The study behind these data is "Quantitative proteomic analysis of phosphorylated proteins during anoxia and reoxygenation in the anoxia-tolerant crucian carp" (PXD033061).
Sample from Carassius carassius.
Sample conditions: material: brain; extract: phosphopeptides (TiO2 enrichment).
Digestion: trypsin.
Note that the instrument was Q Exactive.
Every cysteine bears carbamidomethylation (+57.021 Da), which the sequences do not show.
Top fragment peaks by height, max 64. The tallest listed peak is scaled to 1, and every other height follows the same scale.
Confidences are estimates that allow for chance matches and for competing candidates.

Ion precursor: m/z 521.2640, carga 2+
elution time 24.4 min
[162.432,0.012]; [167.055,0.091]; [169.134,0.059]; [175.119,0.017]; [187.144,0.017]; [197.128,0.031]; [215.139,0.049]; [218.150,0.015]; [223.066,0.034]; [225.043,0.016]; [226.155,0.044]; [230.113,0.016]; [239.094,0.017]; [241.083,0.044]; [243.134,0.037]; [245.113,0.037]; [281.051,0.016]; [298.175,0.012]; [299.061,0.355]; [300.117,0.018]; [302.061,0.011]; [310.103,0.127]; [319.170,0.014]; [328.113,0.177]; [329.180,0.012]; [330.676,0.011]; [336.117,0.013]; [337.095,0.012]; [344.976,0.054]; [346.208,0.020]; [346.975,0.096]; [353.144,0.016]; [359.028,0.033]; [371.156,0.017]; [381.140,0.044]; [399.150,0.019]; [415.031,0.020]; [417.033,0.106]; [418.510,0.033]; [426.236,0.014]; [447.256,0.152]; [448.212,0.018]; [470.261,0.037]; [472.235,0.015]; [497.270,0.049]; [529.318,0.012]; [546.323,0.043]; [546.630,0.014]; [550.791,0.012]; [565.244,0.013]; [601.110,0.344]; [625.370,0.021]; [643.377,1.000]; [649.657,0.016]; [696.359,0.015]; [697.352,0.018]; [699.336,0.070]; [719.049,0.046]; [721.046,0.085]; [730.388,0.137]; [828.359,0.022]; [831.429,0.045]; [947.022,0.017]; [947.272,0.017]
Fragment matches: 169.134 is internal PV-28 | 197.128 is internal PV | 218.150 is y2 | 230.113 is internal TQ | 241.083 is b2 | 298.175 is internal PVT | 300.117 is a3 | 310.103 is b3-18 | 328.113 is b3 | 329.180 is y3-17 | 346.208 is y3 | 371.156 is a4 | 381.140 is b4-18 | 399.150 is b4 | 426.236 is internal PVTQ | 447.256 is y4 | 497.270 is internal PVTQA | 546.323 is y5 | 625.370 is y6-18 | 643.377 is y6
Best candidate: (pyro)-QESAPVTQAK (high, 99%)
Modifications: cyclisation to pyroglutamate on the N-terminus
Elemental formula: C44H72N12O17
Backbone bonds with an ion: 7 of 9
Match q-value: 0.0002
Protein match: LOW QUALITY PROTEIN: A-kinase anchor protein 12b (akap12b, A0A6P6RMI2)
Residues: 816-825
Measured neutral mass: 1040.513 Da